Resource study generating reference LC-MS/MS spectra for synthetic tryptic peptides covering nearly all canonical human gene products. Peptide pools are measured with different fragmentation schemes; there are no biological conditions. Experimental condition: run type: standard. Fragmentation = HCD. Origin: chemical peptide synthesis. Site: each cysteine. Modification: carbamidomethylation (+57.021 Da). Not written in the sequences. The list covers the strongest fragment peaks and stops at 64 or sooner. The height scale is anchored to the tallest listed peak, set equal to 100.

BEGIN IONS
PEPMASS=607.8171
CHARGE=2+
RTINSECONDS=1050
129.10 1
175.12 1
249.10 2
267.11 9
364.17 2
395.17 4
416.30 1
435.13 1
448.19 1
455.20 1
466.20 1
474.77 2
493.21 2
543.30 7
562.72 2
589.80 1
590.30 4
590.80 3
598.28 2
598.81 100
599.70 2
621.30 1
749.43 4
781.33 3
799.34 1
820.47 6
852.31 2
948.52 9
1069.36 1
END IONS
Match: EHQAGFEKLR
Estimated confidence: confident
Formula: C53H83N17O16
Monoisotopic mass: 1213.6204 Da
Error: -0.6 ppm
Intensity explained: 85%
Precursor neutral mass: 1213.620 Da
Order taken from the database: G5-E7, K8-L9
Matched peaks:
| m/z | ion |
|---|---|
| 175.12 | y1 |
| 249.10 | b2-H2O |
| 267.11 | b2 |
| 395.17 | b3 |
| 416.30 | y3 |
| 448.19 | b4-H2O |
| 466.20 | b4 |
| 474.77 | y8 2+ |
| 543.30 | y9 2+ |
| 598.81 | parent-H2O 2+ |
| 749.43 | y6 |
| 781.33 | b7-H2O |
| 799.34 | b7 |
| 820.47 | y7 |
| 948.52 | y8 |